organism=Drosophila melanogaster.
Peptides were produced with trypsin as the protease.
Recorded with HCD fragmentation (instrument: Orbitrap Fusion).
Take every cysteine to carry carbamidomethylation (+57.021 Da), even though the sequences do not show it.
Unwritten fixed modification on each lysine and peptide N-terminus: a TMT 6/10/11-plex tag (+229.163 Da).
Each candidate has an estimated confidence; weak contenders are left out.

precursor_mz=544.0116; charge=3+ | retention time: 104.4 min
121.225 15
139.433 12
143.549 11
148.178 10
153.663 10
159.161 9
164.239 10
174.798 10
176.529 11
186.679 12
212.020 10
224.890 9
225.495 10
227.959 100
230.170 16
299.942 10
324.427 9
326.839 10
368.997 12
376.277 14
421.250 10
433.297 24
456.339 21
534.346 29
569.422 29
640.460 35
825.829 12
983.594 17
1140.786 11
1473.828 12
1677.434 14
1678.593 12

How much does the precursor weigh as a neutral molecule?
1629.013 Da = 3 × (m/z − 1.00728).

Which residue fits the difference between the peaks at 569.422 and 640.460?
For a gap of 71.038, the match is alanine (A), with residue mass 71.037.

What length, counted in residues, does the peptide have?
Number of residues: 11.

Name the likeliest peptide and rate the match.
1. ILLAIDDLTGK (confidence 0.99)

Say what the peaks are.
intact tag at 230.170; y1 at 376.277; y2 at 433.297; b2 at 456.339; y3 at 534.346; b3 at 569.422; b4 at 640.460; b7 at 983.594

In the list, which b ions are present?
b2, b3, b4 and b7.

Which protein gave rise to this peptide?
AT31531p (Liprin-beta, Q9VU88), residues 416 to 426.

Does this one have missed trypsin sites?
Missed cleavages: none.

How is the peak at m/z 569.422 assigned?
The ion b3 gives the peak at m/z 569.422; it corresponds to the first 3 residues (ILL), charge 1+.